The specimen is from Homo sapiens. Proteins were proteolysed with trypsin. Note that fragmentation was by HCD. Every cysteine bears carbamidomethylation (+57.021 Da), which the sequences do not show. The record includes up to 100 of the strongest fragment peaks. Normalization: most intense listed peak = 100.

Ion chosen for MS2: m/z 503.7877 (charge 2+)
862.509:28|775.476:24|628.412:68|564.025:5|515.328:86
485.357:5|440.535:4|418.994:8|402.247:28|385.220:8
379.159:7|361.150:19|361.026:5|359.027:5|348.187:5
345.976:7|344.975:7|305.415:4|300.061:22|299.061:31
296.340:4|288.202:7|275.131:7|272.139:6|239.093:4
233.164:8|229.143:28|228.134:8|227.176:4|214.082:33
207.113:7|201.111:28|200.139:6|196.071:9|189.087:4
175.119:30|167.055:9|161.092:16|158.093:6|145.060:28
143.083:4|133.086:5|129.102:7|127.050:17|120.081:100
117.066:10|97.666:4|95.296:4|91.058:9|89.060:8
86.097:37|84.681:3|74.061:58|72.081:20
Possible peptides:
1) (+43.01)-TSFLLNLR	99%
Molecular formula: C45H75N13O13
What each peak is:
- 120.081: imm(F)
- 515.328: y4
- 628.412: y5
- 74.061: imm(T)
- 86.097: imm(L/I)
- 214.082: b2-H2O
- 175.119: y1
- 145.060: b1
- 862.509: y7
- 402.247: y3
- 775.476: y6
- 361.150: b3-H2O
- 117.066: a1
- 228.134: int(LN)
- 385.220: y3-NH3
- 379.159: b3
- 288.202: y2
- 200.139: int(LN-CO)
- 158.093: y1-NH3
- 227.176: int(LL)